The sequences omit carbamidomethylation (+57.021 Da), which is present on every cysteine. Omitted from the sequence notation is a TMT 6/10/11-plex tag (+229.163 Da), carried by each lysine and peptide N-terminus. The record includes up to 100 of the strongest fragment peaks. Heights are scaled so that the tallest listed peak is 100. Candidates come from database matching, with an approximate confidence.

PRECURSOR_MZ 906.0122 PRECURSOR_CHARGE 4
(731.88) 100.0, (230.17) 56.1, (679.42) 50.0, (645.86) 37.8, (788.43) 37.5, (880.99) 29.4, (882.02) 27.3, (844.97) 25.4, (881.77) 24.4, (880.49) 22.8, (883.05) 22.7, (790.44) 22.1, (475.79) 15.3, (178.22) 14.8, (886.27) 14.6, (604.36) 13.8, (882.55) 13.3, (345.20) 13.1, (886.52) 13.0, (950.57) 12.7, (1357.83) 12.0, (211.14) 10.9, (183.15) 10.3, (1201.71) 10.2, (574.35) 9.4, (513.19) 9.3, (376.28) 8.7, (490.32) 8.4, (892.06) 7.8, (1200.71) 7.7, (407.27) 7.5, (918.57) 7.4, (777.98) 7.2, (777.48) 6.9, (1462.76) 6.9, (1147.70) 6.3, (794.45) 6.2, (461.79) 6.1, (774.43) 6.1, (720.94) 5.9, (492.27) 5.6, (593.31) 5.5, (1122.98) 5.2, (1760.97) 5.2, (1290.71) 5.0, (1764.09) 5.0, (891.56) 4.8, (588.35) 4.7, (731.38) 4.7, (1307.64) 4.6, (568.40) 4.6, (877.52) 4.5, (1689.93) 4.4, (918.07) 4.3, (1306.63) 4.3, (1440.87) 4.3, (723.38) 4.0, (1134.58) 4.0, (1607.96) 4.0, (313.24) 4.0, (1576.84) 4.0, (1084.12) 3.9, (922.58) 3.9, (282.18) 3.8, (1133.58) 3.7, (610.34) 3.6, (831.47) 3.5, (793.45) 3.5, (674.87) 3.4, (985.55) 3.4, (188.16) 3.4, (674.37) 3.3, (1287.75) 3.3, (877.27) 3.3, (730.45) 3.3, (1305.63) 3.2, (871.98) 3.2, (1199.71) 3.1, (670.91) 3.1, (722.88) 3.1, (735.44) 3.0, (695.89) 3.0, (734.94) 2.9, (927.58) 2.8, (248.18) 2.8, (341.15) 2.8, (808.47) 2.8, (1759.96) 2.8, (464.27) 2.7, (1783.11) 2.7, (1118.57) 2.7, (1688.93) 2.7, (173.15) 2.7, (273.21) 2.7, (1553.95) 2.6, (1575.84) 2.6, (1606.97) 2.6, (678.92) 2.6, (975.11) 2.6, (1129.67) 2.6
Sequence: DFTKPQDGDIIAPLIT(ph)PLKWNNK - 99%
Modified residues: phosphorylation on T16
Explained intensity: 72%
Cleavages seen: 18 of 22
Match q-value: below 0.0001
Precursor neutral mass: 3620.020 Da
What each peak is: {"internal PL-CO": 183.15, "internal PL": 211.14, "tag ion": 230.17, "internal IAP": 282.18, "internal PQD": 341.15, "b1": 345.20, "y1": 376.28, "a2": 464.27, "b4²⁺": 475.79, "y2": 490.32, "b2": 492.27, "internal PQDGD": 513.19, "internal PLK": 568.40, "y5²⁺": 574.35, "b6²⁺": 588.35, "b3": 593.31, "y3": 604.36, "b7²⁺": 645.86, "y7-NH3²⁺": 670.91, "b8²⁺": 674.37, "b8²⁺+i": 674.87, "y7²⁺": 679.42, "y8-H3PO4²⁺": 720.94, "b9-H2O²⁺": 722.88, "b9-NH3²⁺": 723.38, "b9²⁺": 731.88, "y9-H3PO4²⁺": 777.48, "y9-H3PO4²⁺+i": 777.98, "b10²⁺": 788.43, "y4": 790.44, "b11²⁺": 844.97, "b12-NH3²⁺": 871.98, "b12²⁺": 880.49, "b12²⁺+i": 880.99, "y11-H3PO4²⁺": 882.55, "y11-H3PO4²⁺+i": 883.05, "y12-H3PO4²⁺": 918.07, "y12-H3PO4²⁺+i": 918.57, "a4": 922.58, "b4": 950.57, "b14²⁺": 985.55, "y5": 1147.70, "b7": 1290.71, "y7": 1357.83, "y8-H3PO4": 1440.87, "b9": 1462.76, "y9-H3PO4": 1553.95, "b10": 1575.84, "b10+i": 1576.84, "b11": 1688.93, "b11+i": 1689.93, "b12": 1759.96, "b12+i": 1760.97, "y11-H3PO4": 1764.09}

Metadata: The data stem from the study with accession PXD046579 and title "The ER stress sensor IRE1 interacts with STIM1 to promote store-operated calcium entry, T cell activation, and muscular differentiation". Organism of origin: Mus musculus. Sample conditions: strain: mouse embryonic fibroblasts; material: cells; medium: 25 mM glucose medium; extract: Fe-NTA phosphopeptide enrichment; mixed genotypes: IRE1 knockout and IRE1 knockout with IRE1-HA re-expression. The peptides come from proteins digested with trypsin. The instrument was Orbitrap Fusion Lumos, and the fragmentation method was HCD.